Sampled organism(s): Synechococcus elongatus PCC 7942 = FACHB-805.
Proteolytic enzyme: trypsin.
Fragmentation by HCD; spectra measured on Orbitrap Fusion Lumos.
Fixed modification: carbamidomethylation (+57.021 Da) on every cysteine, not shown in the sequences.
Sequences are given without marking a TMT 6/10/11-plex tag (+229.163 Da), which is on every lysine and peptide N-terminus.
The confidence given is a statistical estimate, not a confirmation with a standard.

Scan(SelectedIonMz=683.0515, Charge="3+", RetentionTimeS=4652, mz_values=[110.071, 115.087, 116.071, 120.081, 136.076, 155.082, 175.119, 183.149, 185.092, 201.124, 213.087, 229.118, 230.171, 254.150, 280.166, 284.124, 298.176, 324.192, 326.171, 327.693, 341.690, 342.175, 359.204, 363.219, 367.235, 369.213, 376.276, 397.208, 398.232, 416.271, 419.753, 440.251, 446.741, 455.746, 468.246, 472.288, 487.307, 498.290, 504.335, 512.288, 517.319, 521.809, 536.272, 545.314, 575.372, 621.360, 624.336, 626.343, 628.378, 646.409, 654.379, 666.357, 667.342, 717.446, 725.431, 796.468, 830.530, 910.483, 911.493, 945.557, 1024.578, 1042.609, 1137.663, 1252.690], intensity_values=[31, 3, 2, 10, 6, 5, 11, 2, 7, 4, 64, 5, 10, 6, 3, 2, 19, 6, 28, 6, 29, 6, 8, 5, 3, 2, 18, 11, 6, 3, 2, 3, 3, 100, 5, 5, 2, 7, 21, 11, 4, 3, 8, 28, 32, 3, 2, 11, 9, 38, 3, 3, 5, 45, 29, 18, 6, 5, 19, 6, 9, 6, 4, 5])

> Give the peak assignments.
{"110.071": "Imm-H", "155.082": "int PG", "175.119": "y1", "185.092": "int PS", "201.124": "int LD-CO", "229.118": "int LD", "230.171": "tag ion", "254.150": "int PGV", "280.166": "int LPS-H2O", "284.124": "int DAP", "298.176": "int LPS", "341.690": "b4++", "342.175": "y3-NH3", "359.204": "y3", "363.219": "y7++", "367.235": "int PGVL", "397.208": "int LDAP", "398.232": "b5++", "416.271": "b2", "446.741": "b6-H2O++", "455.746": "b6++", "472.288": "y4", "512.288": "b7++", "517.319": "a3", "545.314": "b3", "626.343": "b9++", "628.378": "y6", "725.431": "y7", "796.468": "y8", "910.483": "b6", "911.493": "y9", "1024.578": "y10", "1137.663": "y11", "1252.690": "y12"}

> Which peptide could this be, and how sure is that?
VSEHLDLLDAPGVLPSR
Chance of being right: 0.99
Could also be: none in contention

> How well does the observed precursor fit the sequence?
With a calculated m/z of 683.0510, the error comes to +0.7 ppm.